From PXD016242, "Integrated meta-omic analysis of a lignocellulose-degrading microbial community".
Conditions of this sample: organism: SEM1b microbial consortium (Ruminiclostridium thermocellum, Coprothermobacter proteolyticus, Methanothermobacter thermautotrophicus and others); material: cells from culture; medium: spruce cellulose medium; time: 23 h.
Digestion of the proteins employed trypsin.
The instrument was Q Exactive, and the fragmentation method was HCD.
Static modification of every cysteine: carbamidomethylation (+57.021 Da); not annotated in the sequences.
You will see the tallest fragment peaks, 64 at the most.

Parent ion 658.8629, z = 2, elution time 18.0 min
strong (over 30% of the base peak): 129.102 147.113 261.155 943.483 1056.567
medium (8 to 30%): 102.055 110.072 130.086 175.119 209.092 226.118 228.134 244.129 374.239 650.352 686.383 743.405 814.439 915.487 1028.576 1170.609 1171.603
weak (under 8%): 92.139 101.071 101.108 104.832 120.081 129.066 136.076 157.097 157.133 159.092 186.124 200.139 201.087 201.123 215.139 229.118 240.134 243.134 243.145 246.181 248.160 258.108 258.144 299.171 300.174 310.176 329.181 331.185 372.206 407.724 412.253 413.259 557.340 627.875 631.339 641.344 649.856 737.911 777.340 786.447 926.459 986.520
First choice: RLSSLEGAQ[+0.9840]INK
Assignment confidence: confident, 99%
Mods: deamidation on Q9 | Molecular formula: C55H97N17O20 | Theoretical neutral mass: 1315.7096 Da | Precursor error: +1.3 ppm | Share of listed intensity explained: 77% | Cleavages seen: 7 of 11 | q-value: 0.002 | Organism: Tepidanaerobacter acetatoxydans | Observed mass: 1315.711 Da | Residues whose order the peaks leave open: R1-L5
Peaks accounted for: 101.071 [internal-GA-CO]; 101.108 [immonium K]; 102.055 [immonium E]; 129.066 [internal-GA]; 129.102 [y1-H2O]; 130.086 [y1-NH3]; 147.113 [y1]; 200.139 [internal-IN-CO]; 201.087 [internal-AQ[+0.9840]]; 201.123 [internal-LS]; 215.139 [internal-LE-CO]; 228.134 [internal-IN]; 243.134 [internal-LE]; 243.145 [y2-H2O]; 244.129 [y2-NH3]; 258.108 [internal-EGA]; 261.155 [y2]; 372.206 [b7^2+]; 374.239 [y3]; 407.724 [b8^2+]; 557.340 [b5]; 631.339 [y6]; 649.856 [precursor-H2O^2+]; 650.352 [precursor-NH3^2+]; 686.383 [b6]; 743.405 [b7]; 786.447 [a8]; 814.439 [b8]; 915.487 [a9]; 926.459 [b9-NH3]; 943.483 [b9]; 1028.576 [a10]; 1056.567 [b10]; 1170.609 [b11]